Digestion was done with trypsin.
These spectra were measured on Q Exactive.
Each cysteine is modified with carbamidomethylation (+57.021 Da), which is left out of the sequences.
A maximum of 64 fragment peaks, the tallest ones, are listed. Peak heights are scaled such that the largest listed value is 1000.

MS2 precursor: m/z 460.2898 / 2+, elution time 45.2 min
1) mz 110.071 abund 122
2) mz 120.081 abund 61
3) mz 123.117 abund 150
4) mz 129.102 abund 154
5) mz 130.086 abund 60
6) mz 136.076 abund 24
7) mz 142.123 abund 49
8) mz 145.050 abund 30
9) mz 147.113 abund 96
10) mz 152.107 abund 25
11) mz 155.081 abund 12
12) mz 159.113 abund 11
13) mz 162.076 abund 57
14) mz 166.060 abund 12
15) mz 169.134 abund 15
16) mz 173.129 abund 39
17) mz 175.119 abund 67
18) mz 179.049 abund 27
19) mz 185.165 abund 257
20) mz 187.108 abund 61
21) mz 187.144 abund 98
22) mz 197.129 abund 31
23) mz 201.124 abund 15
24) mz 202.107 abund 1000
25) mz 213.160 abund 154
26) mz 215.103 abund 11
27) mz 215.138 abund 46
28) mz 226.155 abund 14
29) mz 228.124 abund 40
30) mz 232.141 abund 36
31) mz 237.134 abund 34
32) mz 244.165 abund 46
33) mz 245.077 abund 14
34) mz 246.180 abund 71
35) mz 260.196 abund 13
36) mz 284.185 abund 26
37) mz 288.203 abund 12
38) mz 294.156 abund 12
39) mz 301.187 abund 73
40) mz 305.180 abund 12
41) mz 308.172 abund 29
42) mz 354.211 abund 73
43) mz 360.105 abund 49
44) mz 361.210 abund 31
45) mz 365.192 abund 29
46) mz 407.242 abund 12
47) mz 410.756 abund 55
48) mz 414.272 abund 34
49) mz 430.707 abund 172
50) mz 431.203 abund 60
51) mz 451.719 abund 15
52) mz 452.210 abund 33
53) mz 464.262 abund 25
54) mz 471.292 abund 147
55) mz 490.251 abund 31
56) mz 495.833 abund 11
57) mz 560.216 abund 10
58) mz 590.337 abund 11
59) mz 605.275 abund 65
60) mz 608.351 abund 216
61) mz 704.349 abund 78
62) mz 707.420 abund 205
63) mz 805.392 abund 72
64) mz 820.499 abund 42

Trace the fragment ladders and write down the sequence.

The precursor is at m/z 460.2898, its charge is 2+, and its neutral mass is 918.565 Da.

Stepping through the y ions from the C-terminus, beginning from water plus a proton (19.018):
y1 147.113: +128.095 = K
y2 244.165: +97.052 = P
y3 301.187: +57.022 = G
y4 414.272: +113.085 = L/I
y5 471.292: +57.020 = G
y6 608.351: +137.059 = H
y7 707.420: +99.069 = V
y8 820.499: +113.079 = L/I
From the last y ion up to MH+: 99.07 = V

The peptide matched here is VLVHGIGPK; its mass is calculated as 918.565 Da. Caveat: nothing in these steps tells L from I.

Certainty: 99%
Marked peaks:
mz,ion
110.071,imm. H
129.102,y1-H2O
130.086,y1-NH3
147.113,y1
185.165,a2
213.160,b2
226.155,y2-H2O
244.165,y2
294.156,VHG internal
301.187,y3
308.172,HGI internal
354.211,y7²⁺
365.192,HGIG internal
407.242,LVHG internal
410.756,y8²⁺
414.272,y4
471.292,y5
608.351,y6
707.420,y7
820.499,y8